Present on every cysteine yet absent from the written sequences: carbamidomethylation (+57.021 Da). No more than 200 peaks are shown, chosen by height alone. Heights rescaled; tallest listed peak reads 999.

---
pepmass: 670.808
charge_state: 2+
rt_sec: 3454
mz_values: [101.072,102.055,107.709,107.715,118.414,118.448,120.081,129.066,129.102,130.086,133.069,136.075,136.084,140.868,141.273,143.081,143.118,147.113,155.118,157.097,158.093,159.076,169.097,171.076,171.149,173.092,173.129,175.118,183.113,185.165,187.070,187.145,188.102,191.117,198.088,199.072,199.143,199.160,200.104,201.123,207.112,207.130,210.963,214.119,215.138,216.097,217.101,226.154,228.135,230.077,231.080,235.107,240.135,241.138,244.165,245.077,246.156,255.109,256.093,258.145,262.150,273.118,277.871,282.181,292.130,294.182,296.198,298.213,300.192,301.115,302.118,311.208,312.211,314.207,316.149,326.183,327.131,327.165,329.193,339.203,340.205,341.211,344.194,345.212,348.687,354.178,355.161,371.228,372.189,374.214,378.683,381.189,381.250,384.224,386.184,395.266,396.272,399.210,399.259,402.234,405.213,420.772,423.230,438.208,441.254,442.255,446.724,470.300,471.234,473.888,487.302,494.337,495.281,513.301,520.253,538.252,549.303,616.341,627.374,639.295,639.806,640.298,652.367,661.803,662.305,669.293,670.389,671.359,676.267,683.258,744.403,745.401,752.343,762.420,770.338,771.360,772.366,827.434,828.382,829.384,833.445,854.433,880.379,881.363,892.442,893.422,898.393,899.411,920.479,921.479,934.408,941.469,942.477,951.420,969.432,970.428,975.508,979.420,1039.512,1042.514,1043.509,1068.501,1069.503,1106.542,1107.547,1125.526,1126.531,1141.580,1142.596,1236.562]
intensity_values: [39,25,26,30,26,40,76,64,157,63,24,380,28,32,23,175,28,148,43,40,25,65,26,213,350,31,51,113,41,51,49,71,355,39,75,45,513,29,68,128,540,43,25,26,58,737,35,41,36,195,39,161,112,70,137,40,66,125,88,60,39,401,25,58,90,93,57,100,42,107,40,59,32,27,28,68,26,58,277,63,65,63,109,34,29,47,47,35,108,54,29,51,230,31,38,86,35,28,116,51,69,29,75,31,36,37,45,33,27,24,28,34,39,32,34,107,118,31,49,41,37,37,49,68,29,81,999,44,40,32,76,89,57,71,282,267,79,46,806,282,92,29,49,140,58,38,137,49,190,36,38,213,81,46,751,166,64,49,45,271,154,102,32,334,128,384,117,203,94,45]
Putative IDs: {"NTGVAQTMDEFK": "99%"}
Modified residues: none | Molecular formula: C56H89N15O21S | Bonds covered: 9 of 11 | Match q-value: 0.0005 | Source protein: Uncharacterized protein (AXG93_313s1050, A0A176VD22) | Location: 229-240 | Measured neutral mass: 1339.601 Da
Fragment ions: 969.432 is y8, 216.097 is b2, 273.118 is b3, 1125.526 is y10, 188.102 is a2, 770.338 is y6, 970.428 is y8 M+1, 129.102 is y1-18, 147.113 is y1, 881.363 is y7-17, 898.393 is y7, 255.109 is b3-18, 1126.531 is y10 M+1, 240.135 is int(TGV-18), 344.194 is a4, 372.189 is b4, 538.252 is y4, 1068.501 is y9, 294.182 is y2, 256.093 is b3-17, 120.081 is F immonium, 423.230 is y3, 198.088 is b2-18, 405.213 is y3-18, 661.803 is prec-18^2+, 130.086 is y1-17, 258.145 is int(TGV), 880.379 is y7-18, 354.178 is b4-18, 355.161 is b4-17, 951.420 is y8-18, 199.072 is b2-17, 101.072 is Q immonium, 228.135 is int(GVA), 217.101 is b2 M+1, 1069.503 is y9 M+1, 662.305 is prec-18^2+ M+1, 102.055 is E immonium
Apparently also in the isolation window: VVVTIGPTEDGPR (2+, m/z 670.37): 175.118 is y1, 199.143 is b2, 298.213 is b3, 329.193 is y3, 399.259 is b4, 771.360 is y7, 828.382 is y8, 941.469 is y9, 1042.514 is y10, 1141.580 is y11

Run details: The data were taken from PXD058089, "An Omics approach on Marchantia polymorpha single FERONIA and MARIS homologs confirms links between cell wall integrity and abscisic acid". The biological source of the sample is Marchantia polymorpha. The proteins had been digested by trypsin. Measured on Q Exactive Plus (HCD).